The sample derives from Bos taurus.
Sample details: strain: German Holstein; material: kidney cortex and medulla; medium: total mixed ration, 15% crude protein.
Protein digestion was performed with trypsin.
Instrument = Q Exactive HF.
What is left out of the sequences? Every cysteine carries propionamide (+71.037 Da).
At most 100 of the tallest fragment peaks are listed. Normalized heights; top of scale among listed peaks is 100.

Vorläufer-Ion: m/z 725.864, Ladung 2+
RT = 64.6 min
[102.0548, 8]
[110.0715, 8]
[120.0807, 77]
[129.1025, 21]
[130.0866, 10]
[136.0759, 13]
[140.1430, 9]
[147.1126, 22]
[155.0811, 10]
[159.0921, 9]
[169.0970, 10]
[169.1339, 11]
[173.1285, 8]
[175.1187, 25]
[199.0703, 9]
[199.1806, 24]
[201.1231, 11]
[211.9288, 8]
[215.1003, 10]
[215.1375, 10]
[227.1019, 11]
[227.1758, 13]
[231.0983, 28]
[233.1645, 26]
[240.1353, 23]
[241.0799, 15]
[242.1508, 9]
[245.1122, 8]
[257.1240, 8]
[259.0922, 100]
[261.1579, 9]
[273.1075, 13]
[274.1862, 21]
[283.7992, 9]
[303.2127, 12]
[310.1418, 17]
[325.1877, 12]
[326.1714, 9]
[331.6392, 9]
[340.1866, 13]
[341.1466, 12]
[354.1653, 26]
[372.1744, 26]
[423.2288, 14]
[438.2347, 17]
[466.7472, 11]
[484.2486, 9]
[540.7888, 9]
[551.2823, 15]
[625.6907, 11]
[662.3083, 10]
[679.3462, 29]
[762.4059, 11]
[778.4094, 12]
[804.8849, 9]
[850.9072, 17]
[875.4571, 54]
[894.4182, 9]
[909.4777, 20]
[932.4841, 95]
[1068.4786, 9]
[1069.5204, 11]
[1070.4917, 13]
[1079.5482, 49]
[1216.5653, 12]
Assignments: 102.0548 = a1, 120.0807 = Imm-F, 129.1025 = y1-H2O, 130.0866 = y1-NH3, 147.1126 = y1, 155.0811 = internal GP, 231.0983 = a2, 233.1645 = internal IF-CO, 241.0799 = b2-H2O, 242.1508 = internal QI, 257.1240 = internal QQ, 259.0922 = b2, 261.1579 = internal IF, 310.1418 = y2, 325.1877 = internal PVQ, 354.1653 = b3-H2O, 372.1744 = b3, 423.2288 = y3, 438.2347 = y7++, 466.7472 = y8++, 551.2823 = y4, 662.3083 = y5-NH3, 679.3462 = y5, 778.4094 = y6, 875.4571 = y7, 932.4841 = y8, 1079.5482 = y9
Hits:
* EEIFGPVQQIM(diox)K, 90%
Modified residues: dioxidation on M11
Share of listed intensity explained: 62%
Protein match: Aldehyde dehydrogenase 1A1 (ALDH1A1, P48644)
Taxon: Bos taurus
Observed mass: 1449.713 Da
Residues the ladder does not order: none